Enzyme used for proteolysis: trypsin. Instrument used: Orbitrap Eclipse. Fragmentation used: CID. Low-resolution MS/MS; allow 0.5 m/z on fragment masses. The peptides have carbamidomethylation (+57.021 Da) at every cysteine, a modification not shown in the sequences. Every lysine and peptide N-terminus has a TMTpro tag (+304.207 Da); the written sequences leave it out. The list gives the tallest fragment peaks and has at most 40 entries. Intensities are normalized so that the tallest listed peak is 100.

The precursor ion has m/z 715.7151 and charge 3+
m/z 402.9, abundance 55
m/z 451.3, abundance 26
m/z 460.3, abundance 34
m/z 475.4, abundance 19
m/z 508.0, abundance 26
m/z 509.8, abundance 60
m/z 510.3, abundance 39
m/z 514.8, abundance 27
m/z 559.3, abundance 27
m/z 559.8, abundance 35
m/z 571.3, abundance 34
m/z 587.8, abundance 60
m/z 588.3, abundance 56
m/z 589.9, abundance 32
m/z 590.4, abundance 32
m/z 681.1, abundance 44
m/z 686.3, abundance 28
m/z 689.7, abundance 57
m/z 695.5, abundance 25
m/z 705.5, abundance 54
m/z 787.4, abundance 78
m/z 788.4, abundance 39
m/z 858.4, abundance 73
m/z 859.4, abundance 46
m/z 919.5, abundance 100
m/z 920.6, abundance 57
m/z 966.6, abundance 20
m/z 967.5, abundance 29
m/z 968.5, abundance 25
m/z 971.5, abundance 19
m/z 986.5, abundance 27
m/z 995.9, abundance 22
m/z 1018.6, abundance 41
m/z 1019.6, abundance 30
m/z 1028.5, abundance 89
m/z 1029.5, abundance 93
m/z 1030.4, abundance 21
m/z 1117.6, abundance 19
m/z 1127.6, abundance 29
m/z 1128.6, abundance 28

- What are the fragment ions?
  475.4 = b2; 514.8 = y9++; 559.3 = b8++; 571.3 = y4; 587.8 = b9++; 686.3 = y5; 705.5 = b4; 787.4 = y6; 788.4 = y6 M+1; 858.4 = y7; 859.4 = y7 M+1; 919.5 = b6; 920.6 = b6 M+1; 971.5 = y8; 986.5 = b16++; 1018.6 = b7; 1019.6 = b7 M+1; 1028.5 = y9; 1117.6 = b8; 1127.6 = y10

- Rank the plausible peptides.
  {"GITEVDVVGLATDHCVR": "99%"}

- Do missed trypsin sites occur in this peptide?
  No, none.

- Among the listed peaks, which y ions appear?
  y4, y5, y6, y7, y8, y9 and y10.

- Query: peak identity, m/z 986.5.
  Identity of m/z 986.5: b16++ - the first 16 residues (GITEVDVVGLATDHCV), charge 2+.